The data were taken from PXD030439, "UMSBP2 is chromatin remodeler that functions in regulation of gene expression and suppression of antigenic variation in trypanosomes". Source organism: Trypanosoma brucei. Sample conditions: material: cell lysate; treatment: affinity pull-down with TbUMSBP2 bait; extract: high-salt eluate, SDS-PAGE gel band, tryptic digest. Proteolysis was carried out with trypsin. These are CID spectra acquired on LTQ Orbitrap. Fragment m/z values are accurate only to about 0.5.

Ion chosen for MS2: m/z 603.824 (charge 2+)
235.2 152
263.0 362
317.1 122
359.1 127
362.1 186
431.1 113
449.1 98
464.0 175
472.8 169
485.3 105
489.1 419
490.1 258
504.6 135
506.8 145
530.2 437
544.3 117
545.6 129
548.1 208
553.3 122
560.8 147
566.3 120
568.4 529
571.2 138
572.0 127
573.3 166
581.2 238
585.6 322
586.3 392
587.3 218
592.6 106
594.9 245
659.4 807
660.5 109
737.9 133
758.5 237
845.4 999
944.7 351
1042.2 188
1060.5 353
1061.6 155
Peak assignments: {"y3": 359.1, "y5": 544.3, "y6": 659.4, "y7": 758.5, "y8": 845.4, "y9": 944.7, "y9++": 472.8, "b2": 263.0, "b3": 362.1, "b4": 449.1, "b5": 548.1, "b10": 1060.5, "b4-H2O": 431.1, "b5-H2O": 530.2, "a2": 235.2, "precursor-H2O++": 594.9, "y6 iso1": 660.5, "b10 iso1": 1061.6}
Peptide candidates:
1. DFVSVDGQVLK	0.99
Elemental formula: C54H87N13O18
Calculated monoisotopic mass: 1205.6292 Da
From protein: Argonaute-like protein (Tb10.406.0020, Q389P5)
Protein positions: 452-462
Organism: Trypanosoma brucei
Measured neutral mass: 1205.633 Da